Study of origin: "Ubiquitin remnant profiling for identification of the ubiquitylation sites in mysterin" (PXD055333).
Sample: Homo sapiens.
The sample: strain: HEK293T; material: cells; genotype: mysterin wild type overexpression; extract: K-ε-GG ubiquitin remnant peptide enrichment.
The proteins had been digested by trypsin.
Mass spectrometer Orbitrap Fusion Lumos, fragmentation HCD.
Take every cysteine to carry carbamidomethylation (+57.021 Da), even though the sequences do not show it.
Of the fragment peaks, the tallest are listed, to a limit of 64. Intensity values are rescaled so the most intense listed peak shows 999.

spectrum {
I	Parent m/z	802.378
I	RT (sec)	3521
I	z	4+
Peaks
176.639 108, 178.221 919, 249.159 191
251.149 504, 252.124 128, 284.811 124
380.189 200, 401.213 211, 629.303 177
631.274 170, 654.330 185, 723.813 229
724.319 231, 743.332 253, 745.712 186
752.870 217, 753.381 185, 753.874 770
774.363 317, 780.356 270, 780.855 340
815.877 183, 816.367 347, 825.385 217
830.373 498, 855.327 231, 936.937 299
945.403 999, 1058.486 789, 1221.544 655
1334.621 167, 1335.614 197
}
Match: IHEGCEEPATHNALAK(+114.04)IYIDSNNNPER (0.99)
Mods: a diglycine remnant of ubiquitin on K16
Formula: C134H208N42O48S
Explained intensity: 63%
Backbone bonds with an ion: 15 of 26
Order not fixed by the main ion series: I1-H2, G4-E7, P8-H11, N12-A13, P25-R27
Marked peaks: 251.149: b2, 380.189: b3, 401.213: y3, 629.303: y5, 631.274: b11 2+, 723.813: b13 2+, 724.319: b13 2+ isotope, 743.332: y6, 780.356: b14 2+, 780.855: b14 2+ isotope, 815.877: b15 2+, 830.373: y7, 855.327: b7, 936.937: b16 2+, 945.403: y8, 1058.486: y9, 1221.544: y10, 1334.621: y11, 1335.614: y11 isotope